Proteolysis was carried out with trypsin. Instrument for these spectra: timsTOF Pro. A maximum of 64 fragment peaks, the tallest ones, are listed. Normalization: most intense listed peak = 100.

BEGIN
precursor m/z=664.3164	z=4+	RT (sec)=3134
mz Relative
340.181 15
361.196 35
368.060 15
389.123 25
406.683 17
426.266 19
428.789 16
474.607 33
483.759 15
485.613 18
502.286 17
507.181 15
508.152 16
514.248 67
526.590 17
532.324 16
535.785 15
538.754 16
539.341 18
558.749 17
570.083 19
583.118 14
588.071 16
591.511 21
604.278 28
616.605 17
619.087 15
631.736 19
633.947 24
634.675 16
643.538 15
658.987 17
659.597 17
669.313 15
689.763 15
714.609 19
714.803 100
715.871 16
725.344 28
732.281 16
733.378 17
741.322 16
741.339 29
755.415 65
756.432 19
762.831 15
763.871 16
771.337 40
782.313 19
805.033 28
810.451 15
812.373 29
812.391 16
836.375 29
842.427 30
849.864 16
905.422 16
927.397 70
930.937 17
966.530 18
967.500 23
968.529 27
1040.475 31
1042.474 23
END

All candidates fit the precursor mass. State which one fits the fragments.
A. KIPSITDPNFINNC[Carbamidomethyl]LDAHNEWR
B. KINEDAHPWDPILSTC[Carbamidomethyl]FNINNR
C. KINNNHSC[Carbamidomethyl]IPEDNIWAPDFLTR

A

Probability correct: 99%
Matched peaks:
- y2, 361.196
- y4, 604.278
- y5, 741.339
- y6, 812.373
- y6++, 406.683
- y7, 927.397
- y8, 1040.475
- y11++, 714.803
- y12++, 771.337
- y15+++, 633.947
- y20+++, 805.033
- b4, 426.266
- b5, 539.341
- b7, 755.415
- b9, 966.530
- b9++, 483.759
- y12-NH3++, 762.831
- y13-NH3++, 836.375
- int(NNC[Carbamidomethyl]), 389.123
- int(PSITD), 514.248